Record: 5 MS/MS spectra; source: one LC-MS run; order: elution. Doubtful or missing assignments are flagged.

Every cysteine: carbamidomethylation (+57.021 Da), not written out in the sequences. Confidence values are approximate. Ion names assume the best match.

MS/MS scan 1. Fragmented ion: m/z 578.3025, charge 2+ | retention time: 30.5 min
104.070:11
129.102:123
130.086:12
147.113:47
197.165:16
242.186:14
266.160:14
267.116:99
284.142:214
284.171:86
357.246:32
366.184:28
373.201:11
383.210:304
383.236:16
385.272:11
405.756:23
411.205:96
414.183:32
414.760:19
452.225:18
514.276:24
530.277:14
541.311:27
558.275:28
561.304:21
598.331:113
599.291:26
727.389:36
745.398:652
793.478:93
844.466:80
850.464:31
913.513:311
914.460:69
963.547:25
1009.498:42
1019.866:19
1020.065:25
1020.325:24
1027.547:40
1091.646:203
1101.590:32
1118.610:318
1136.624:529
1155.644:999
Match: no confident match

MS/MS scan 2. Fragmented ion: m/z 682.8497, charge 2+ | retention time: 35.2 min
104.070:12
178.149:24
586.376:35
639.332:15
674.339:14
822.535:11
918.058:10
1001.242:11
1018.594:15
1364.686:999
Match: no peptide assigned

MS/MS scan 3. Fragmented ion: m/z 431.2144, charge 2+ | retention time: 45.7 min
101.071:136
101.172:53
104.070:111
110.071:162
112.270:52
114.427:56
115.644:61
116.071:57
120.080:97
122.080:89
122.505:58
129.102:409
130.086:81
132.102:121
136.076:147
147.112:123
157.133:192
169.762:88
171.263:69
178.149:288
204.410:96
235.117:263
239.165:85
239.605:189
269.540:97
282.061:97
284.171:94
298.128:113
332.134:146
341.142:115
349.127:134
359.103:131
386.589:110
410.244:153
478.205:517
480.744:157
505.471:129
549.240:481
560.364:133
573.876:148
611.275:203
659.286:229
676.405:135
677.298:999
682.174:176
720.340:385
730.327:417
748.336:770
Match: none found

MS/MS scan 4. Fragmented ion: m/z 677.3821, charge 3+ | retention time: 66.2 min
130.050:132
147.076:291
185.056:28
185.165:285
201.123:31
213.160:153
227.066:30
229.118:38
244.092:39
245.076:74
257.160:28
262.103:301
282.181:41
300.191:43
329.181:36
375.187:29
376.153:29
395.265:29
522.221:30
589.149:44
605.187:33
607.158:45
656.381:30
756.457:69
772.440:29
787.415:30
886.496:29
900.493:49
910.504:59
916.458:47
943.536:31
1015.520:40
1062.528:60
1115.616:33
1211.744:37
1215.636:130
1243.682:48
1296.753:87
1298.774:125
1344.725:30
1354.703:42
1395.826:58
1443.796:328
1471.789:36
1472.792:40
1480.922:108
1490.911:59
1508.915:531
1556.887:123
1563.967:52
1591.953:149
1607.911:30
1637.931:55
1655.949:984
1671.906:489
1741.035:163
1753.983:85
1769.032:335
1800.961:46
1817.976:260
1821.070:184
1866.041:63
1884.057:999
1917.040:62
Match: unidentified

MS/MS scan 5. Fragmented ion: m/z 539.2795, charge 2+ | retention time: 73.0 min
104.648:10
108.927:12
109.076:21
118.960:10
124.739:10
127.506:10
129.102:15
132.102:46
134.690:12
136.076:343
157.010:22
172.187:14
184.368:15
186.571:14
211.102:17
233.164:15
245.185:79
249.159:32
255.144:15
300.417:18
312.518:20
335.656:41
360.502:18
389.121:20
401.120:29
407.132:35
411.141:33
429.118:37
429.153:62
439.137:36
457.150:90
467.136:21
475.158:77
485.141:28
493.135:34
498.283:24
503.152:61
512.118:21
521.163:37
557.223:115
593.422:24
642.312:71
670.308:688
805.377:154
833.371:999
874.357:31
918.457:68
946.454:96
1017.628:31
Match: none found

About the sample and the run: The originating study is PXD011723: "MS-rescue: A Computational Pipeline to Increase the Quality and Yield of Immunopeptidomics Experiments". This sample is of Homo sapiens origin. Sample conditions: strain: Jurkat; material: cells; health: T-cell acute lymphoblastic leukemia; treatment: lysis with sodium deoxycholate; dose: 0.25% (w/v); extract: HLA class I immunoprecipitation (W6/32); fraction: pooled even fractions. Peptides analyzed as is, no protease digest. The measurements were made on Orbitrap Fusion Lumos.